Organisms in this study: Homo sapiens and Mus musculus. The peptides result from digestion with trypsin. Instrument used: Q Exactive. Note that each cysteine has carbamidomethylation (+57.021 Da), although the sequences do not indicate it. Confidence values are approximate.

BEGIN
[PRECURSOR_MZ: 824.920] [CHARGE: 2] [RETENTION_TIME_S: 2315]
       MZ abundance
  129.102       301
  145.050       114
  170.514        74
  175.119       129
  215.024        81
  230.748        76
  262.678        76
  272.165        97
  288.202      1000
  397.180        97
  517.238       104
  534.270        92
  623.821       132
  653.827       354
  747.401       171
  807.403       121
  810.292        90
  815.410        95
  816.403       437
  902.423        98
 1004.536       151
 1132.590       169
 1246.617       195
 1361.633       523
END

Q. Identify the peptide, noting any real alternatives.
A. [-17.0265]-QYKNQKESEKDLR [0.99]

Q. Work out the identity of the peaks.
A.
y2: 288.202
b11: 1361.633
precursor-NH3^2: 816.403
b10: 1246.617
y6: 747.401
y9: 1132.590
y8: 1004.536
y10^2: 623.821
y1: 175.119
b4: 517.238
b7: 902.423
internal YKNQ: 534.270

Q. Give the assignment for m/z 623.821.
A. The ion observed at m/z 623.821 is y10^2. It represents the last 10 residues (NQKESEKDLR), charge 2+.